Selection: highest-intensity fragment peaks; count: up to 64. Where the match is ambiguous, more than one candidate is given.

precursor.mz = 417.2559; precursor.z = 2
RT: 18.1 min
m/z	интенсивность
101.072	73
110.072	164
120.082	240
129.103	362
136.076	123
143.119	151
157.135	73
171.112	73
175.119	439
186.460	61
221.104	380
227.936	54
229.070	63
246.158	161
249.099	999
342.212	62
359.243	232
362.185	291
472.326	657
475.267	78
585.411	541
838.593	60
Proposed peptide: [Glu->pyro-Glu]-EHILLAR
Probability correct: 0.75
Alternative assignments: something unlisted, probability 0.25
Precursor neutral mass: 832.497 Da
Assigned peaks:
  110.072 immonium H
  175.119 y1
  221.104 a2
  246.158 y2
  249.099 b2
  342.212 y3-NH3
  359.243 y3
  362.185 b3
  472.326 y4
  475.267 b4
  585.411 y5

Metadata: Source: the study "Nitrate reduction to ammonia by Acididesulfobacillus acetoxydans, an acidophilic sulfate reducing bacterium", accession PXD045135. The origin of the sample is Acididesulfobacillus acetoxydans. Conditions of this sample: strain: DSM 29876; material: cells; medium: anoxic basal medium with glycerol and yeast extract; time: mid-exponential phase; treatment: nitrate as electron acceptor (20 mM nitrate). Digestion: trypsin. Peptides were fragmented with HCD and the spectra were recorded on Orbitrap Exploris 480.